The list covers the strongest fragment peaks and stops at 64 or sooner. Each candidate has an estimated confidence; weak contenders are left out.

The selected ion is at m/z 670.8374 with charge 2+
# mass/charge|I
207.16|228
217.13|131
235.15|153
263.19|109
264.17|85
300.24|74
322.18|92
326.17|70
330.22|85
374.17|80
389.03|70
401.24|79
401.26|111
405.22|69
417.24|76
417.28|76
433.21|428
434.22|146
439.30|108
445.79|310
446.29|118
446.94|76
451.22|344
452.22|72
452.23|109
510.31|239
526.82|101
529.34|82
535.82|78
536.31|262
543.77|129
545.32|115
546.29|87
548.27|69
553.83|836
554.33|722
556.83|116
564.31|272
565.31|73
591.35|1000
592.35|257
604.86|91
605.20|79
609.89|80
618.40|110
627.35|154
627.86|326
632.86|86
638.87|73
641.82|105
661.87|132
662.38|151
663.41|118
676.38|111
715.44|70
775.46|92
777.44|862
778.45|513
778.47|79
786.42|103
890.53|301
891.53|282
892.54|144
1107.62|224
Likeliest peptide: SFSEIK(cm)SSLER
Conf.: 0.75
Next best: none
Neutral mass: 1339.660 Da
Matched peaks: 417.24: y3 | 591.35: y5 | 777.44: y6 | 890.53: y7 | 445.79: y7(2+) | 553.83: y9(2+) | 627.35: y10(2+) | 235.15: b2 | 322.18: b3 | 451.22: b4 | 564.31: b5 | 217.13: b2-H2O | 433.21: b4-H2O | 207.16: a2 | 536.31: a5 | 510.31: y8(2+) or b9-H2O(2+) | 661.87: prec-H2O(2+) | 434.22: b4-H2O M+1 | 452.22: b4 M+1 | 565.31: b5 M+1 | 592.35: y5 M+1 | 778.45: y6 M+1

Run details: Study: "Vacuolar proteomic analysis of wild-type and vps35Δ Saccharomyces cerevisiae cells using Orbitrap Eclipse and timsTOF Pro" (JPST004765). Sample source (organism): Saccharomyces cerevisiae. The sample: strain: BY4741; material: isolated vacuoles; genotype: vps35 deletion; time: stationary phase. Proteolysis was carried out with trypsin. Low-resolution MS/MS; allow 0.5 m/z on fragment masses.